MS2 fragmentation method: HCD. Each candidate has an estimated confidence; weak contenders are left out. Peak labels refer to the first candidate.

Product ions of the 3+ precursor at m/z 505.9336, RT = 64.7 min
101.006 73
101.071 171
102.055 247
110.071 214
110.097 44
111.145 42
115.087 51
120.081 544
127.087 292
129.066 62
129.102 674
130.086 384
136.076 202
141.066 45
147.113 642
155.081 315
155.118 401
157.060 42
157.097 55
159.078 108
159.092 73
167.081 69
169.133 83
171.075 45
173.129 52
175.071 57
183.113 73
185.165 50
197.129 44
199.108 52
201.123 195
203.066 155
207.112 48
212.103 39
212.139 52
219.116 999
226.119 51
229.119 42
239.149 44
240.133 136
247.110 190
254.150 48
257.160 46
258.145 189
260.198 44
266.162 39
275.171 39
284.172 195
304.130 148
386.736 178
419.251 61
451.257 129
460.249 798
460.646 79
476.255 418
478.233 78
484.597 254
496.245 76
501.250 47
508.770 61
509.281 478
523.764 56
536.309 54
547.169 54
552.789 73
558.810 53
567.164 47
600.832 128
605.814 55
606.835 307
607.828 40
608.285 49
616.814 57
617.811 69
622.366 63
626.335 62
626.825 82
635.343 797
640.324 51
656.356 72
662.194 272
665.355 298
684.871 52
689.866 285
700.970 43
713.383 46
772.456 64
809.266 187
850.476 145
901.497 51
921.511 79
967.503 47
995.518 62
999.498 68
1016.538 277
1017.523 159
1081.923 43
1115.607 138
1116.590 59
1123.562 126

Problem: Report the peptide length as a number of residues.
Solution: It contains 13 residues.

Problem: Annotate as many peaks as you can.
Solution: {"147.113": "y1+ +K", "275.171": "y2+ +Q", "772.456": "y6+", "386.736": "y6++", "901.497": "y7+ +E", "451.257": "y7++", "1016.538": "y8+ +D", "508.770": "y8++", "1115.607": "y9+ +V", "606.835": "y10++ +P", "635.343": "y11++ +G", "684.871": "y12++ +V", "247.110": "b2+ +M(ox)V", "304.130": "b3+ +G", "999.498": "b9+", "129.102": "y1-H2O+", "130.086": "y1-NH3+", "257.160": "y2-H2O+", "258.145": "y2-NH3+", "626.335": "y11-H2O++", "626.825": "y11-NH3++", "183.113": "b2-CH4SO+", "240.133": "b3-CH4SO+", "219.116": "a2+", "484.597": "parent-CH4SO+++", "254.150": "internal VGP", "101.071": "Q immonium", "102.055": "E immonium"}

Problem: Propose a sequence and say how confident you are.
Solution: M(ox)VGPVDEVRELQK (high, 99%)
Likely also present: M(ox)KPGATGESDLAEVLPQHK (4+), giving y2+ 284.172, b5+ 501.250, y4+ 509.281, y5+ 622.366, y7+ 850.476, y8+ 921.511